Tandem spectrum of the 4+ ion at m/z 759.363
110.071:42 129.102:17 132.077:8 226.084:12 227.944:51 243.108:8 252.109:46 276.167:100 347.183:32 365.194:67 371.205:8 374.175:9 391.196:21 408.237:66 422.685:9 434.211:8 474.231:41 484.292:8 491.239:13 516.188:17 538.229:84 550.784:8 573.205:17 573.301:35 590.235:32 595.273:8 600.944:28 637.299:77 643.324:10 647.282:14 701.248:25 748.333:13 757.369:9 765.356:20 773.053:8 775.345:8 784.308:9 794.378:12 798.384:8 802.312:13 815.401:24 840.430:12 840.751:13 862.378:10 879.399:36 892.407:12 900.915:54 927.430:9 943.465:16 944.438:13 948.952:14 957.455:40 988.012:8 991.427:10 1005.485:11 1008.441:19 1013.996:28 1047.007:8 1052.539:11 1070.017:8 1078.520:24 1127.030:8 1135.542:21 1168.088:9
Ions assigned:
y2 276.17
y4 538.23
y5 637.30
b3 365.19
b15^2+ 900.92
b2 252.11
imm(H) 110.07
y4-CH4SO 474.23
b16^2+ 957.46
y7 879.40
y14^3+ 573.30
b3-H2O 347.18
b15^3+ 600.94
b17^2+ 1014.00
b18^2+ 1078.52
y7-CH4SO 815.40
b19^2+ 1135.54
y3 391.20
y6 765.36
y8 1008.44
b4 516.19
b5 573.21
y8-CH4SO 944.44
y6-NH3 748.33
b7 802.31
b15-NH3^2+ 892.41
y17^2+ 1052.54
b17-NH3^2+ 1005.49
y7-NH3 862.38
b7-H2O 784.31
y6-H2O^2+ 374.18
b19^3+ 757.37
b19-NH3^2+ 1127.03
y16^2+ 988.01
internal-NQ 243.11
internal-RVD 371.21
Candidate: HNLC(triox)GQTEEEKIRVDILENQVM(ox)DTR 0.90
Modified residues: trioxidation on C4 and oxidation on M22 | Elemental formula: C122H204N38O48S2 | Calculated mass: 3033.4132 Da | Matched intensity: 70% | Organism: Heterocephalus glaber | Measured neutral mass: 3033.423 Da | Residues the ladder does not order: H1-N2, Q6-T7, E10-K11, I12-D15, T24-R25

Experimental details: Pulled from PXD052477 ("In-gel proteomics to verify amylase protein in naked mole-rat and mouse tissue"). Species listed for the study: Mus musculus and Heterocephalus glaber. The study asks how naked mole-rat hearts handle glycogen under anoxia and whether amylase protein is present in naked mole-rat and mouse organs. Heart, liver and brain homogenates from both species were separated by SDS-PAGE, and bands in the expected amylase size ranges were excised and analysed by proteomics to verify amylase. The sample: extract: in-gel tryptic digest. Protein digestion was performed with trypsin. Instrument used: Orbitrap Exploris 480. Fragmentation used: HCD.